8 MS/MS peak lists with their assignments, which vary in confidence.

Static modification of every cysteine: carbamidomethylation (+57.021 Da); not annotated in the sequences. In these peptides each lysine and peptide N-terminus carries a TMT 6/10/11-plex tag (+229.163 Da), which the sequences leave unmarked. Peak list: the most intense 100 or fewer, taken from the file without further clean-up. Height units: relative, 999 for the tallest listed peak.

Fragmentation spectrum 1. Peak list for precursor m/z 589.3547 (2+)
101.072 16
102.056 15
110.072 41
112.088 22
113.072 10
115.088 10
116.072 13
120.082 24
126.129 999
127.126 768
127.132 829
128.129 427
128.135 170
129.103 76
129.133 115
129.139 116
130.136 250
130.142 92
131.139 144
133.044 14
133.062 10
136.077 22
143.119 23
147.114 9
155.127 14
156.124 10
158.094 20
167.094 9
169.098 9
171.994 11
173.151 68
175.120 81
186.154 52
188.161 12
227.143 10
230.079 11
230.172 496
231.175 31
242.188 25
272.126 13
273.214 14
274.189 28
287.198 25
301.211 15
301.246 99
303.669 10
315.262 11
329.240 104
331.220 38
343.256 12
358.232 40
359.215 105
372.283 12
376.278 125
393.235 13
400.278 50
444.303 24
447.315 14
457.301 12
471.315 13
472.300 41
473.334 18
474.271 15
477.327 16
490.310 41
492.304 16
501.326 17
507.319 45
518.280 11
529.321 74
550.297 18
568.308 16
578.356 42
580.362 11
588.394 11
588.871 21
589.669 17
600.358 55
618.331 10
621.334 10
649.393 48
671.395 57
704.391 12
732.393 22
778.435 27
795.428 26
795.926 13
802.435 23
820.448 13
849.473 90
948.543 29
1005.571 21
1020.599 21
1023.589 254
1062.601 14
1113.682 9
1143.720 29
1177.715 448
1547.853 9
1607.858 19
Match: EGLAAMK (prob. 40%)
Measured neutral mass: 1176.695 Da
Annotated peaks:
| m/z | ion |
|---|---|
| 376.28 | y1 |
| 507.32 | y2 |
| 578.36 | y3 |
| 649.39 | y4 |
| 359.22 | b1 |
| 529.32 | b3 |
| 600.36 | b4 |
| 671.40 | b5 |
| 802.44 | b6 |
| 331.22 | a1 |
| 501.33 | a3 |
| 102.06 | E immonium |
| 230.17 | intact tag |
| 126.13 | reporter ion |
| 127.13 | reporter ion |
| 127.13 | reporter ion |
| 128.13 | reporter ion |
| 128.14 | reporter ion |
| 129.13 | reporter ion |
| 129.14 | reporter ion |
| 130.14 | reporter ion |
| 130.14 | reporter ion |
| 131.14 | reporter ion |
| 231.18 | intact tag M+1 |

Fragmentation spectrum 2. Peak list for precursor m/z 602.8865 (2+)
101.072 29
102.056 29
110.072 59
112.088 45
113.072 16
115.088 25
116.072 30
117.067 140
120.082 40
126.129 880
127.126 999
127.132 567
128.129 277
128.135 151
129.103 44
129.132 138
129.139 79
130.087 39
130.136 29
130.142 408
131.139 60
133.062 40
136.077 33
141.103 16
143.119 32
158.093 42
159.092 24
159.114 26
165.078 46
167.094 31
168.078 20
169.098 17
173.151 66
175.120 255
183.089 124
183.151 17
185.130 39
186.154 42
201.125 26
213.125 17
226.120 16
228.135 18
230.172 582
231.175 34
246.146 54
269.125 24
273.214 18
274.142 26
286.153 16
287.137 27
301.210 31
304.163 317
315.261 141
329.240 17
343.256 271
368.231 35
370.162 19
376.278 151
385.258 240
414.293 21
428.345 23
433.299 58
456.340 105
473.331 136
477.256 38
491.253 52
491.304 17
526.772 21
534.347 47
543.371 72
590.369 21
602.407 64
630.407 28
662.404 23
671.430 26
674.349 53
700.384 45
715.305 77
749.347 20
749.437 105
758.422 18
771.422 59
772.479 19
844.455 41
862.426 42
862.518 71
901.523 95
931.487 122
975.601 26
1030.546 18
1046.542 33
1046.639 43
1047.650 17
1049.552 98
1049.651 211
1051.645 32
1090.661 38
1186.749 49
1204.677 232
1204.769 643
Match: LISQTGK (prob. 90%)
Molecular formula: C48[13C]8H99N11[15N]2O15; Precursor mass error: -0.7 ppm; Matched intensity: 60%; Protein match: D-2-hydroxyacid dehydrogenase family protein (serA1, Q0K5F3); Protein positions: 72-78; Measured neutral mass: 1203.758 Da
Annotated peaks:
| m/z | ion |
|---|---|
| 376.28 | y1 |
| 433.30 | y2 |
| 534.35 | y3 |
| 662.40 | y4 |
| 749.44 | y5 |
| 862.52 | y6 |
| 343.26 | b1 |
| 456.34 | b2 |
| 543.37 | b3 |
| 671.43 | b4 |
| 772.48 | b5 |
| 315.26 | a1 |
| 428.35 | a2 |
| 1204.77 | precursor |
| 101.07 | Q immonium |
| 230.17 | intact tag |
| 126.13 | reporter ion |
| 127.13 | reporter ion |
| 127.13 | reporter ion |
| 128.13 | reporter ion |
| 128.14 | reporter ion |
| 129.13 | reporter ion |
| 129.14 | reporter ion |
| 130.14 | reporter ion |
| 130.14 | reporter ion |
| 131.14 | reporter ion |
| 231.18 | intact tag M+1 |

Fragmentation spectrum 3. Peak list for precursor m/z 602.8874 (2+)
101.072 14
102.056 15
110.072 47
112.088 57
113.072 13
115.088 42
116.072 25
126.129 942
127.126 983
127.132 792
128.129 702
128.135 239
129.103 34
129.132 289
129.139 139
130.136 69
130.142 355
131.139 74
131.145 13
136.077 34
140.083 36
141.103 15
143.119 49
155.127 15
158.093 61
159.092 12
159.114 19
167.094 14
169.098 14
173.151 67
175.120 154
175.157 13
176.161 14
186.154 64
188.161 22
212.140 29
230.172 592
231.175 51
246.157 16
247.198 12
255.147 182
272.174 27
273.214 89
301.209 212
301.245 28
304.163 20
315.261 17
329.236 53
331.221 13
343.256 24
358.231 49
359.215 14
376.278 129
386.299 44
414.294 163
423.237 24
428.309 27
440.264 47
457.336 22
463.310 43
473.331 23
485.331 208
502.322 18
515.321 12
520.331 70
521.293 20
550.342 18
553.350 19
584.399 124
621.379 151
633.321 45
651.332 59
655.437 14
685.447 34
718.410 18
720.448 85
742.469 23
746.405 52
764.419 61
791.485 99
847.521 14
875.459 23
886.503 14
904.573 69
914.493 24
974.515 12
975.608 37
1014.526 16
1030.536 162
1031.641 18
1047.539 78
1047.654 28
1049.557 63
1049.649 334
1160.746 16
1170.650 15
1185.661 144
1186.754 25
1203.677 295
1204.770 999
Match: ALAVTGSK (prob. 85%) / ALAVASSK (prob. 10%)
More than one peptide fits the precursor and some of the fragments.
Molecular formula: C48[13C]8H99N11[15N]2O15; Precursor mass error: +0.8 ppm; Matched intensity: 72%; Measured neutral mass: 1203.760 Da
Annotated peaks (top candidate):
| m/z | ion |
|---|---|
| 376.28 | y1 |
| 463.31 | y2 |
| 520.33 | y3 |
| 621.38 | y4 |
| 720.45 | y5 |
| 791.49 | y6 |
| 904.57 | y7 |
| 301.21 | b1 |
| 414.29 | b2 |
| 485.33 | b3 |
| 584.40 | b4 |
| 685.45 | b5 |
| 742.47 | b6 |
| 502.32 | y3-18 |
| 273.21 | a1 |
| 386.30 | a2 |
| 457.34 | a3 |
| 1204.77 | precursor |
| 230.17 | intact tag |
| 126.13 | reporter ion |
| 127.13 | reporter ion |
| 127.13 | reporter ion |
| 128.13 | reporter ion |
| 128.14 | reporter ion |
| 129.13 | reporter ion |
| 129.14 | reporter ion |
| 130.14 | reporter ion |
| 130.14 | reporter ion |
| 131.14 | reporter ion |
| 131.15 | reporter ion |
| 231.18 | intact tag M+1 |

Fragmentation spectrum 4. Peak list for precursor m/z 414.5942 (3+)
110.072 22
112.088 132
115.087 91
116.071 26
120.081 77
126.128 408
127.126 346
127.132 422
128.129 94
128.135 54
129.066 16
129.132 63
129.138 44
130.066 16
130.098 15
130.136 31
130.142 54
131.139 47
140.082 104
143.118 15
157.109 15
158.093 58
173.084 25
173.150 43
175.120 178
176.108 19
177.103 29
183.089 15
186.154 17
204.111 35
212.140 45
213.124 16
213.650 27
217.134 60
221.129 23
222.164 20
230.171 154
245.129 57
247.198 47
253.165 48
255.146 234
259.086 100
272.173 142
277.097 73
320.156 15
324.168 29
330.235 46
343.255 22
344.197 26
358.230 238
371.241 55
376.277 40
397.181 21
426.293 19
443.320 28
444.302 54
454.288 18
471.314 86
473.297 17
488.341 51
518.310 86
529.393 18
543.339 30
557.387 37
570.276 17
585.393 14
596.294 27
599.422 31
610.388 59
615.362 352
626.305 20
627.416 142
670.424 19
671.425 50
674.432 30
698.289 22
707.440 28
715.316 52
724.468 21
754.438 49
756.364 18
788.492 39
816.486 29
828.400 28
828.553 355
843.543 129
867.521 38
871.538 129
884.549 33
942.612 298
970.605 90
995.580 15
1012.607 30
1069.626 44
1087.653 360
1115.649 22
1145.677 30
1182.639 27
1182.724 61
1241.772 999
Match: QLRPFPVR (prob. 30%) / QRLPFVPR (prob. 20%) / QRLPFPVR (prob. 15%)
These differ by one swap of neighbours.
Measured neutral mass: 1240.761 Da
Annotated peaks (top candidate):
| m/z | ion |
|---|---|
| 175.12 | y1 |
| 371.24 | y3 |
| 518.31 | y4 |
| 615.36 | y5 |
| 884.55 | y7 |
| 358.23 | b1 |
| 471.31 | b2 |
| 627.42 | b3 |
| 724.47 | b4 |
| 871.54 | b5 |
| 157.11 | y1-18 |
| 158.09 | y1-17 |
| 754.44 | y6-17 |
| 867.52 | y7-17 |
| 454.29 | b2-17 |
| 610.39 | b3-17 |
| 707.44 | b4-17 |
| 330.24 | a1 |
| 443.32 | a2 |
| 599.42 | a3 |
| 843.54 | a5 |
| 1241.77 | precursor |
| 344.20 | internal FPV |
| 112.09 | R-17 immonium |
| 120.08 | F immonium |
| 230.17 | intact tag |
| 126.13 | reporter ion |
| 127.13 | reporter ion |
| 127.13 | reporter ion |
| 128.13 | reporter ion |
| 128.14 | reporter ion |
| 129.13 | reporter ion |
| 129.14 | reporter ion |
| 130.14 | reporter ion |
| 130.14 | reporter ion |
| 131.14 | reporter ion |

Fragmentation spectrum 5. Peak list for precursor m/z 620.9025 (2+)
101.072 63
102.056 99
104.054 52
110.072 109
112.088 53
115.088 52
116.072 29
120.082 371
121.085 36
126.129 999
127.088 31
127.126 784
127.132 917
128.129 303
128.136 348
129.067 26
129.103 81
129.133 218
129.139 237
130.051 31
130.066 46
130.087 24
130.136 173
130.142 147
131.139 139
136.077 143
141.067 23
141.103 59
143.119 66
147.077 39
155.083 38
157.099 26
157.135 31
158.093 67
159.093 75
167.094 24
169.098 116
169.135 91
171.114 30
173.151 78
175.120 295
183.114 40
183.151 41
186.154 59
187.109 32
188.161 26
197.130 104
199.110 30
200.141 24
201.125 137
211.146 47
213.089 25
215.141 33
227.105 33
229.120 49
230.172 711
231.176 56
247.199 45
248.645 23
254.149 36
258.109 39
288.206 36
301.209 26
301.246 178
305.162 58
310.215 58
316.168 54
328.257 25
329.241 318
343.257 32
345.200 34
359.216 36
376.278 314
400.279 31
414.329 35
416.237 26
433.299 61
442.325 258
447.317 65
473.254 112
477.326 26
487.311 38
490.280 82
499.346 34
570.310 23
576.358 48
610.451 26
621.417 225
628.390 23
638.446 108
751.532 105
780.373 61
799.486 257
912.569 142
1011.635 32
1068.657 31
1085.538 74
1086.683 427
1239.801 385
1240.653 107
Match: VLPVLPAFR (prob. 85%)
Molecular formula: C58[13C]4H102N13[15N]O12; Precursor mass error: -0.1 ppm; Matched intensity: 63%; Measured neutral mass: 1239.790 Da
Annotated peaks:
| m/z | ion |
|---|---|
| 175.12 | y1 |
| 490.28 | y4 |
| 799.49 | y7 |
| 912.57 | y8 |
| 329.24 | b1 |
| 442.33 | b2 |
| 638.45 | b4 |
| 751.53 | b5 |
| 158.09 | y1-17 |
| 305.16 | y2-17 |
| 473.25 | y4-17 |
| 301.25 | a1 |
| 414.33 | a2 |
| 610.45 | a4 |
| 310.22 | internal LPV |
| 316.17 | internal PAF |
| 112.09 | R-17 immonium |
| 120.08 | F immonium |
| 230.17 | intact tag |
| 126.13 | reporter ion |
| 127.13 | reporter ion |
| 127.13 | reporter ion |
| 128.13 | reporter ion |
| 128.14 | reporter ion |
| 129.13 | reporter ion |
| 129.14 | reporter ion |
| 130.14 | reporter ion |
| 130.14 | reporter ion |
| 131.14 | reporter ion |
| 121.09 | F immonium M+1 |
| 231.18 | intact tag M+1 |

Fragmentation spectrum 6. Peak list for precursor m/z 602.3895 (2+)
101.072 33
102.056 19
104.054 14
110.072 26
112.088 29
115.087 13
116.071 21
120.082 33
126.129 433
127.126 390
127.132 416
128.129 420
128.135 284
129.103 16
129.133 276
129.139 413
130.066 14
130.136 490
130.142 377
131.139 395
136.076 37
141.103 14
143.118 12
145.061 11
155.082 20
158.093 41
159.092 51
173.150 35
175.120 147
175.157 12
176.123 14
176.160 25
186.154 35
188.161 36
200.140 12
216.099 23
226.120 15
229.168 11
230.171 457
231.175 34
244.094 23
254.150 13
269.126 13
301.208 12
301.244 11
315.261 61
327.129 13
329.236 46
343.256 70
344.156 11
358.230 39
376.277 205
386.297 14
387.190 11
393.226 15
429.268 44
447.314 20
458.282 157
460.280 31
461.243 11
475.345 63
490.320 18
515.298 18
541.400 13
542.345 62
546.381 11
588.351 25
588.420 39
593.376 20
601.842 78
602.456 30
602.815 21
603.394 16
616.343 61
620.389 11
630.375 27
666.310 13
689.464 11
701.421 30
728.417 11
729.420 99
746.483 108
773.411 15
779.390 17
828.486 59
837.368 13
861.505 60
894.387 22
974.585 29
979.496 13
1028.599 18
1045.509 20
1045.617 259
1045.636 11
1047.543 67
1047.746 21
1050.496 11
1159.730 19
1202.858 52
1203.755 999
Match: LDGTLVK (prob. 80%)
Measured neutral mass: 1202.764 Da
Annotated peaks:
| m/z | ion |
|---|---|
| 376.28 | y1 |
| 475.35 | y2 |
| 588.42 | y3 |
| 689.46 | y4 |
| 746.48 | y5 |
| 861.51 | y6 |
| 343.26 | b1 |
| 458.28 | b2 |
| 515.30 | b3 |
| 616.34 | b4 |
| 729.42 | b5 |
| 828.49 | b6 |
| 315.26 | a1 |
| 588.35 | a4 |
| 593.38 | precursor-18^2 |
| 1203.76 | precursor |
| 126.13 | reporter ion |
| 127.13 | reporter ion |
| 127.13 | reporter ion |
| 128.13 | reporter ion |
| 128.14 | reporter ion |
| 129.13 | reporter ion |
| 129.14 | reporter ion |
| 130.14 | reporter ion |
| 130.14 | reporter ion |
| 131.14 | reporter ion |

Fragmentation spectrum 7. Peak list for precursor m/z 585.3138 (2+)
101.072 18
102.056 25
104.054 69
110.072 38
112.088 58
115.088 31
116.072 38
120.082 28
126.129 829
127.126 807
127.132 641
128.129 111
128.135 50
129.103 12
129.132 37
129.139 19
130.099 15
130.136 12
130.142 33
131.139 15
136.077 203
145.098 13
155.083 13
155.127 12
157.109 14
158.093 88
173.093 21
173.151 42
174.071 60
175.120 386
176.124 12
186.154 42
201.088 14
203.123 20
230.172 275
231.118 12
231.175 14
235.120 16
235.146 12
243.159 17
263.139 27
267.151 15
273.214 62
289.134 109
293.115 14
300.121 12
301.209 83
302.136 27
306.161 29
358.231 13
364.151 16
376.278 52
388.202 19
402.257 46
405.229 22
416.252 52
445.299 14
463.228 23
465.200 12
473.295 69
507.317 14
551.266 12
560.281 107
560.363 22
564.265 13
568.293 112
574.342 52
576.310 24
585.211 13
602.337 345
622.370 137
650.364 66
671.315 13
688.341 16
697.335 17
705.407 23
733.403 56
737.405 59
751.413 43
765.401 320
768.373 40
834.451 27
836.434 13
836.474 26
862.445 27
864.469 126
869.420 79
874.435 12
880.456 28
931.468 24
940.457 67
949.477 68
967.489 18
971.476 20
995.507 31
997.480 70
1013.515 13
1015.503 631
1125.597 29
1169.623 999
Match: ATAEYVMR (prob. 98%)
Molecular formula: C48[13C]4H85N12[15N]O15S; Precursor mass error: +1.5 ppm; Matched intensity: 74%; Protein match: Peptide methionine sulfoxide reductase MsrA (msrA, Q0K7Y7); Protein positions: 110-117; Measured neutral mass: 1168.613 Da
Annotated peaks:
| m/z | ion |
|---|---|
| 175.12 | y1 |
| 306.16 | y2 |
| 405.23 | y3 |
| 568.29 | y4 |
| 697.34 | y5 |
| 768.37 | y6 |
| 869.42 | y7 |
| 301.21 | b1 |
| 402.26 | b2 |
| 473.30 | b3 |
| 602.34 | b4 |
| 765.40 | b5 |
| 864.47 | b6 |
| 995.51 | b7 |
| 157.11 | y1-18 |
| 158.09 | y1-17 |
| 289.13 | y2-17 |
| 388.20 | y3-17 |
| 551.27 | y4-17 |
| 273.21 | a1 |
| 445.30 | a3 |
| 574.34 | a4 |
| 737.41 | a5 |
| 836.47 | a6 |
| 576.31 | precursor-18^2 |
| 1169.62 | precursor |
| 302.14 | internal TAE |
| 364.15 | internal AEY |
| 465.20 | internal TAEY |
| 102.06 | E immonium |
| 104.05 | M immonium |
| 112.09 | R-17 immonium |
| 136.08 | Y immonium |
| 230.17 | intact tag |
| 126.13 | reporter ion |
| 127.13 | reporter ion |
| 127.13 | reporter ion |
| 128.13 | reporter ion |
| 128.14 | reporter ion |
| 129.13 | reporter ion |
| 129.14 | reporter ion |
| 130.14 | reporter ion |
| 130.14 | reporter ion |
| 131.14 | reporter ion |
| 176.12 | y1 M+1 |
| 231.18 | intact tag M+1 |

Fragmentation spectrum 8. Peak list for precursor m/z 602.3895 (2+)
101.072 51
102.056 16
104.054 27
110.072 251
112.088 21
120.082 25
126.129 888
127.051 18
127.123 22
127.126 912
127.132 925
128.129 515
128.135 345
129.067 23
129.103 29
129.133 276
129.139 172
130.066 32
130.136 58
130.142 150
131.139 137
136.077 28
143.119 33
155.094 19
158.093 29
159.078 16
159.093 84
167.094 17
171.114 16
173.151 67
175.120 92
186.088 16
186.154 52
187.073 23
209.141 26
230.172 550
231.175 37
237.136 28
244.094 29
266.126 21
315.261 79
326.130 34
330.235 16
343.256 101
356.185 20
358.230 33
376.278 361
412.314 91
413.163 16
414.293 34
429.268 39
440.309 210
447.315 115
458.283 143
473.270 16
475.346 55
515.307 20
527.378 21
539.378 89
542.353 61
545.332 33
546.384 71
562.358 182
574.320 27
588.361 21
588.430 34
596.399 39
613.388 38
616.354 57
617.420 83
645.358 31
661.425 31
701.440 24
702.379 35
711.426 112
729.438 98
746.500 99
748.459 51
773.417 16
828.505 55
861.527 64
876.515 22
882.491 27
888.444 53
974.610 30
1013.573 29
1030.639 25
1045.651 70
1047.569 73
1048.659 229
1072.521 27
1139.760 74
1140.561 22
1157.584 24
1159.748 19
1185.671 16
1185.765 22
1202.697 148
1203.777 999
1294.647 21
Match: LDGTLVK (prob. 80%)
Measured neutral mass: 1202.764 Da
Annotated peaks:
| m/z | ion |
|---|---|
| 376.28 | y1 |
| 475.35 | y2 |
| 588.43 | y3 |
| 746.50 | y5 |
| 861.53 | y6 |
| 343.26 | b1 |
| 458.28 | b2 |
| 515.31 | b3 |
| 616.35 | b4 |
| 729.44 | b5 |
| 828.51 | b6 |
| 711.43 | b5-18 |
| 315.26 | a1 |
| 588.36 | a4 |
| 701.44 | a5 |
| 1203.78 | precursor |
| 230.17 | intact tag |
| 126.13 | reporter ion |
| 127.12 | reporter ion |
| 127.13 | reporter ion |
| 127.13 | reporter ion |
| 128.13 | reporter ion |
| 128.14 | reporter ion |
| 129.13 | reporter ion |
| 129.14 | reporter ion |
| 130.14 | reporter ion |
| 130.14 | reporter ion |
| 131.14 | reporter ion |
| 231.18 | intact tag M+1 |

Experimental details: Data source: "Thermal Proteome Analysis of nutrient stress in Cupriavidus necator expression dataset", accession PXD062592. This one is from Cupriavidus necator H16. Proteins were digested with trypsin. The measurements were made on Q Exactive. Peaks come from MaxQuant's processed lists, in which most multiply charged fragments are given as 1+.